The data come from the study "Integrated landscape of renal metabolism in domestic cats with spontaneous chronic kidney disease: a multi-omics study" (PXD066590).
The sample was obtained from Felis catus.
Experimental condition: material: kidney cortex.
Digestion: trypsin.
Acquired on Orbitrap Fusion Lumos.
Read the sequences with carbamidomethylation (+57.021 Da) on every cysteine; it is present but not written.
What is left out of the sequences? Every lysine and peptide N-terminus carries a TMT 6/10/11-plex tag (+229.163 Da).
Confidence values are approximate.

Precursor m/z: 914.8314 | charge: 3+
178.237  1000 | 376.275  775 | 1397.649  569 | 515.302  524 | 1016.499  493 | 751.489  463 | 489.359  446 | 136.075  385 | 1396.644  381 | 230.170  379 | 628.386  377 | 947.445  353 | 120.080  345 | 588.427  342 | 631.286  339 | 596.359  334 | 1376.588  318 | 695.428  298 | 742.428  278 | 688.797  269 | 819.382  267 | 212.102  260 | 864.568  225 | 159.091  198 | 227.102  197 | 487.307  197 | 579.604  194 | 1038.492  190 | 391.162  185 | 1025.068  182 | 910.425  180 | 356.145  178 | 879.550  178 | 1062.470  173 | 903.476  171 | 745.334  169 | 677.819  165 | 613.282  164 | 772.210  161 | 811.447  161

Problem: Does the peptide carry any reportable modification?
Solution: None to report.

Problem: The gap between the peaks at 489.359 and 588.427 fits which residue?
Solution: The spacing of 99.068 matches valine (V), whose residue mass is 99.068.

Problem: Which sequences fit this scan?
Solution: DCSNLQDQADILYLLYVIK (confidence 0.99)

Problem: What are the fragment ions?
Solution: 376.275 = y1; 489.359 = y2; 588.427 = y3; 751.489 = y4; 864.568 = y5; 819.382 = b5; 947.445 = b6; 1062.470 = b7; 1376.588 = b10; 136.075 = imm(Y); 230.170 = cleaved tag

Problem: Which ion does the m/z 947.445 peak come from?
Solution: Peak m/z 947.445 -> b6: the first 6 residues (DCSNLQ), charge 1+.